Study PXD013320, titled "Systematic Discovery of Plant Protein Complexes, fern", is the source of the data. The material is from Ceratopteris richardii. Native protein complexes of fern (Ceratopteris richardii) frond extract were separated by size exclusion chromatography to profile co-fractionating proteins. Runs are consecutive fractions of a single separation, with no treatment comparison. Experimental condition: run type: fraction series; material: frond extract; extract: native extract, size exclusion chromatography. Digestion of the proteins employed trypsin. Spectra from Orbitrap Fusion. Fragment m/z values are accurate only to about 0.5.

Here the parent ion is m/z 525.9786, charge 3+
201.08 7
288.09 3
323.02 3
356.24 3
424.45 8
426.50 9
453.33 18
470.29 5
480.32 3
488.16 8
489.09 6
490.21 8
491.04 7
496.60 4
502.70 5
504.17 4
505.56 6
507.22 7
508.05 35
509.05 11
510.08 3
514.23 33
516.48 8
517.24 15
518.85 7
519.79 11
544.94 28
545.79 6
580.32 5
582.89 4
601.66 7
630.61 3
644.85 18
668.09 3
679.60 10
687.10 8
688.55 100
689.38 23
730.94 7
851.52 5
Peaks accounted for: b2 (201.08), y7 2+ (424.45), b5-H2O (470.29), b5 (488.16), y9 2+ (544.94), b12 2+ or y11 2+ (644.85), y12-H2O 2+ (679.60), y12 2+ (688.55)
Sequence: AESSLLQHPLLVLR
How sure: 98%
Molecular formula: C71H122N20O20
Precursor error: -0.3 ppm
Intensity explained: 40%
Backbone bonds with an ion: 3 of 13
Source protein: Glycosyltransferase (KP509_04G090700, A0A8T2UZE7)
Measured neutral mass: 1574.914 Da
Residues whose order the peaks leave open: A1-E2, S3-L5, L6-Q7, H8-R14